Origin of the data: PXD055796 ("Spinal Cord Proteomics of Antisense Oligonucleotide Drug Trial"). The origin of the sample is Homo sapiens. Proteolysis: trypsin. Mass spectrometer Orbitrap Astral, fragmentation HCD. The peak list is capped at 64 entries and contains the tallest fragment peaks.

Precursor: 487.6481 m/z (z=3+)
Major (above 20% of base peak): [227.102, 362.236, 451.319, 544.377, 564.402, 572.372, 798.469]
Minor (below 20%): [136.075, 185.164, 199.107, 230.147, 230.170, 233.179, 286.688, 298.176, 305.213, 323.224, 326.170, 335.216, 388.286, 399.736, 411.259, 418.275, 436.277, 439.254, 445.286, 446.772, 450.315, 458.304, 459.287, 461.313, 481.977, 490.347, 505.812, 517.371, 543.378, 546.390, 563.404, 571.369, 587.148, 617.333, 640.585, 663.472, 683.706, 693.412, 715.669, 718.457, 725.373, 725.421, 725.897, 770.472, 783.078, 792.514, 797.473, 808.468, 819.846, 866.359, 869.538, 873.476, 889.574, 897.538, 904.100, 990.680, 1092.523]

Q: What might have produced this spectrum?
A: [+304.2071]-GPIPEVLK[+304.2071]
Assignment confidence: confident, 99%

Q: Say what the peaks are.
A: 572.372 (b3+), 451.319 (y1+), 544.377 (a3+), 564.402 (y2+), 227.102 (int. PE), 798.469 (b5+), 362.236 (b1+), 199.107 (int. PE-CO), 663.472 (y3+), 792.514 (y4+), 326.170 (int. PEV), 305.213 (whole tag), 897.538 (b6+), 481.977 (precursor-NH3+++), 770.472 (a5+), 445.286 (y5++), 439.254 (int. IPEV), 459.287 (b2+), 889.574 (y5+), 869.538 (a6+), 436.277 (y5-H2O++), 546.390 (y2-H2O+)

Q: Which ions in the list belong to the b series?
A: b1, b2, b3, b5 and b6.